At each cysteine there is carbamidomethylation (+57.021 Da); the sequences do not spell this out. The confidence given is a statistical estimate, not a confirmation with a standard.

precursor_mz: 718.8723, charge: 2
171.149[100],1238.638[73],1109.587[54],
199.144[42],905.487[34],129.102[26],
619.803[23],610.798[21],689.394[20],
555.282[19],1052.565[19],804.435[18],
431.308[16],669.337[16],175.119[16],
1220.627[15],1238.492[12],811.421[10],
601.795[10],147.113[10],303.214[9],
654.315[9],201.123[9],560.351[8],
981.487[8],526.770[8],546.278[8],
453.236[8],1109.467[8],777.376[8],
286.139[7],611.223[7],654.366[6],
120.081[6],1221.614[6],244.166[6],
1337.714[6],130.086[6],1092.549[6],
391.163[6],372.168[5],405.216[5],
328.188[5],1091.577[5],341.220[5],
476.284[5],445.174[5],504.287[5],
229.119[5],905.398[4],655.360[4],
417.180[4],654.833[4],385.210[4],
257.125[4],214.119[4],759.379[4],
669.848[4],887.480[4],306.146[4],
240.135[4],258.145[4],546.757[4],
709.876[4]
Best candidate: VVEGFTDEEKRK, probability 0.99
Mods: none
Cleavages seen: 10 of 11
Protein: Ubiquitin-protein ligase E3C (UBE3C, Q15386)
Residues: 999-1010
Species: Homo sapiens
Measured neutral mass: 1435.730 Da
Marked peaks: y1 +K 147.113, y2 +R 303.214, y3 +K 431.308, y4 +E 560.351, y5 +E 689.394, y7^2 +TD 453.236, y8^2 +F 526.770, y9^2 +G 555.282, y10^2 +E 619.803, y11^2 +V 669.337, b2 +VV 199.144, b3 +E 328.188, b4 +G 385.210, y1-H2O 129.102, y1-NH3 130.086, y9-H2O^2 546.278, y10-H2O^2 610.798, a2 171.149, internal VE-CO 201.123, internal VE 229.119, internal EK-H2O 240.135, internal EK 258.145, internal VEG 286.139, internal GFT 306.146, immonium F 120.081

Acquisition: organism=Homo sapiens. Recorded for this sample: clinical group: histologically normal; time: fetal; material: gut; extract: basic reversed-phase peptide fractionation; method: basic reversed-phase fractionation, LTQ Orbitrap Elite; fraction: 15. Protease for the digest: trypsin. Tandem mass spectra were obtained by HCD.